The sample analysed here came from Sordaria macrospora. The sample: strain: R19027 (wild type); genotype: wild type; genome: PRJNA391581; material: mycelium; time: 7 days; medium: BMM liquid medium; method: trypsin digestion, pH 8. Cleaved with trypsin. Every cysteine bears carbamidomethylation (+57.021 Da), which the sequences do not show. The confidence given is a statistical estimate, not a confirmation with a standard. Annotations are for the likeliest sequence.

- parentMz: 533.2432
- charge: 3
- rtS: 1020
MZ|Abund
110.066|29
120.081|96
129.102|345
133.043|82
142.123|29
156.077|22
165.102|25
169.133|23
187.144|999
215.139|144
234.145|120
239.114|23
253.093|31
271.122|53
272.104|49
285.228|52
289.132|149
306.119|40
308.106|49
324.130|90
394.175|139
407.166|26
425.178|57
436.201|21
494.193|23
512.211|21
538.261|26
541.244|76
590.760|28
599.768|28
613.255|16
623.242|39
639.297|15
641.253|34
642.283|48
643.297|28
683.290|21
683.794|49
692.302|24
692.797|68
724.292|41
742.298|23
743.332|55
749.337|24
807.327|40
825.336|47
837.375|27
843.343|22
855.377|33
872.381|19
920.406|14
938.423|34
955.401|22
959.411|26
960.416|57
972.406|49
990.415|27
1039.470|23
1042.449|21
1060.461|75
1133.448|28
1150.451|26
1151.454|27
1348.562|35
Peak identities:
* 120.081 = imm(F)
* 133.043 = imm(C(cam))
* 187.144 = a2
* 215.139 = b2
* 234.145 = y2
* 239.114 = HT internal
* 253.093 = DH internal
* 271.122 = y4²⁺
* 289.132 = CK internal
* 308.106 = FC internal
* 324.130 = ADH internal
* 394.175 = y3
* 425.178 = ADHT internal
* 436.201 = FCK internal
* 538.261 = b5
* 541.244 = y4
* 642.283 = y5
* 683.290 = y12-H2O²⁺
* 692.302 = y12²⁺
* 743.332 = y6
* 837.375 = b8-H2O
* 855.377 = b8
* 872.381 = y7
* 938.423 = b9-H2O
* 959.411 = y8
* 1039.470 = b10-H2O
* 1042.449 = y9-H2O
* 1060.461 = y9
Sequences that fit:
* TLADHTSETTFCKS 99%
PTMs: only the fixed ones; Precursor mass error: -0.8 ppm; Explained intensity: 64%; Taxon: Sordaria macrospora; Observed mass: 1596.708 Da; Specificity: one end was not made by the enzyme